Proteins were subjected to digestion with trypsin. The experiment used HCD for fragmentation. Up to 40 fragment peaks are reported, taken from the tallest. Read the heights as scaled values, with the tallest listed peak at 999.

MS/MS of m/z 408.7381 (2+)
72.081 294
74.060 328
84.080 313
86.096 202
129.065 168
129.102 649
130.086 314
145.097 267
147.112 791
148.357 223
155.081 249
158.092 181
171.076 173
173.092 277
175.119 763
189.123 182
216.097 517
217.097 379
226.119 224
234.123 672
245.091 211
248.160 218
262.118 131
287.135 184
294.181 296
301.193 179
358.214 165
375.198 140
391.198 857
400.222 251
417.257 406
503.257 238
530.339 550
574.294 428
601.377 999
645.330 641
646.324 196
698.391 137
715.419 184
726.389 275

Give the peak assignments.
y1 +R 175.119; y3 +NK 417.257; y4 +L 530.339; y5 +A 601.377; y5(2+) 301.193; y6 +N 715.419; y6(2+) 358.214; b2 +TN 216.097; b3 +A 287.135; b4 +L 400.222; y1-NH3 158.092; y6-NH3 698.391; a1 74.060; imm. K-NH3 84.080; imm. L/I 86.096

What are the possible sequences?
TNALNKR
Posterior probability: 0.99